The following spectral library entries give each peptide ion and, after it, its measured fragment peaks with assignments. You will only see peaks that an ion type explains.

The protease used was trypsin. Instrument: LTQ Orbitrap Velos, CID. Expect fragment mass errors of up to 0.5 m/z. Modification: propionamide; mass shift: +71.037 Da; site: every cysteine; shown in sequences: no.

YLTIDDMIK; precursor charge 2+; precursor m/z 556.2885
547.37 100 precursor-H2O^2
835.45 73 y7
249.12 16 a2
277.10 14 b2
836.46 12 y7 iso1
734.42 10 y6
621.34 7 y5
409.33 6 y7-H2O^2
378.12 4 b3
473.25 3 b4-H2O
948.55 2 y8
817.44 2 y7-H2O
622.41 2 y5 iso1
735.43 1 y6 iso1
Probability: 99%

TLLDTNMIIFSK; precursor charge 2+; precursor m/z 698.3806
1181.61 100 y10
1068.56 59 y9
1182.64 40 y10 iso1
591.39 38 y10^2
953.57 36 y8
582.46 34 y10-H2O^2
494.29 30 y4
381.21 26 y3
1069.51 22 y9 iso1
1015.49 22 b9
852.52 18 y7
689.50 15 precursor-H2O^2
1163.62 13 y10-H2O
607.46 13 y5
902.43 13 b8
215.02 11 b2
997.44 11 b9-H2O
885.53 10 b8-NH3
738.49 10 y6
954.54 9 y8 iso1
884.42 9 b8-H2O
658.39 8 b6
328.16 8 b3
789.47 7 b7
1016.59 7 b9 iso1
443.32 7 b4
1162.69 7 b10
903.45 7 b8 iso1
853.55 5 y7 iso1
544.31 4 b5
234.14 4 y2
640.28 4 b6-H2O
739.59 3 y6 iso1
382.20 3 y3 iso1
495.36 3 y4 iso1
1249.66 2 b11
886.53 2 b8-NH3 iso1
Probability: 99%

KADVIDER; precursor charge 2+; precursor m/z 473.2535
304.13 100 y2
642.40 98 b6
463.87 94 precursor-H2O^2
643.42 26 b6 iso1
817.46 23 y7
746.36 18 y6
631.44 10 y5
818.47 10 y7 iso1
532.28 10 y4
625.38 9 b6-NH3
175.08 9 y1
286.16 6 y2-H2O
800.46 6 y7-NH3
419.28 6 y3
298.15 5 b3-NH3
747.40 4 y6 iso1
414.23 4 b4
771.39 3 b7
200.13 3 b2
626.44 2 b6-NH3 iso1
Probability: 99%

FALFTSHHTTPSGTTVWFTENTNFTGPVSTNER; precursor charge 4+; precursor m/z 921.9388
909.12 100 b24^3
1027.35 57 b28^3
960.40 33 y9
859.51 31 y8
606.28 31 y5
1010.24 29 b18^2
802.52 26 y7
843.64 26 b16^2
943.13 21 b25^3
1442.41 20 b26^2
936.82 20 b17^2
1125.23 17 b20^2
1363.45 16 b24^2
1289.85 16 b23^2
1413.95 12 b25^2
1182.30 12 b21^2
860.50 10 y8 iso1
803.55 10 y7 iso1
1107.55 10 y10
607.32 9 y5 iso1
994.34 9 b27^3
1232.81 8 b22^2
1221.61 8 y11
519.34 7 y4
1108.63 6 y10 iso1
1060.72 6 b19^2
1305.64 4 y12-NH3
Probability: 99%

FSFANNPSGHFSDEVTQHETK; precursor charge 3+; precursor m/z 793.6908
850.17 100 y15^2
715.97 58 y19^3
964.22 57 y17^2
999.69 50 y18^2
1073.35 41 y19^2
907.17 33 y16^2
1066.68 18 b19^2
744.69 15 y20^3
743.46 13 y6
758.08 9 y13^2
1116.88 9 y20^2 or b20^2
664.34 8 b6-NH3
681.36 4 b6
971.55 4 y8
514.37 4 y4
972.62 3 y8 iso1
642.35 3 y5
1086.60 3 y9
382.27 2 b3
665.37 2 b6-NH3 iso1
Probability: 99%